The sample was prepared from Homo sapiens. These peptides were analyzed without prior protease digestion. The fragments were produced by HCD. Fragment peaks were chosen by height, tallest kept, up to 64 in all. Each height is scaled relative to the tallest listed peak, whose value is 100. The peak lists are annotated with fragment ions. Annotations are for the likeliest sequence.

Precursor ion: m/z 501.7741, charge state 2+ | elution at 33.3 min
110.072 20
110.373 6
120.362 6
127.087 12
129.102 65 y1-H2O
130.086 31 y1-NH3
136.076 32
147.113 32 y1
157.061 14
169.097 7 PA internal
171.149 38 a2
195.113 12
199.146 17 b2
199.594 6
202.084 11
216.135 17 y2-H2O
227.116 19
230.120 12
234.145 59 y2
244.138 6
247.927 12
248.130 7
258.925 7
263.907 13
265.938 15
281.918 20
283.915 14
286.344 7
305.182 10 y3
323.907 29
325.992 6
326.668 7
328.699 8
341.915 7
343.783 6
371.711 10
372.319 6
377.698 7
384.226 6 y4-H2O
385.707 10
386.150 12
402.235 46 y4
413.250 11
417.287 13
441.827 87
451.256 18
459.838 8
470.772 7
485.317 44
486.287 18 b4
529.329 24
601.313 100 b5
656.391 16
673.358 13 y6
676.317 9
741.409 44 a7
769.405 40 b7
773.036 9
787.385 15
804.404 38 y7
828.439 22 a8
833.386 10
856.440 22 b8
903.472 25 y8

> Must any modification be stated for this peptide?
No modification to report.

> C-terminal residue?
Lysine (K)

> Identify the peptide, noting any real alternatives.
- VVMRDPASK [very high, 99%]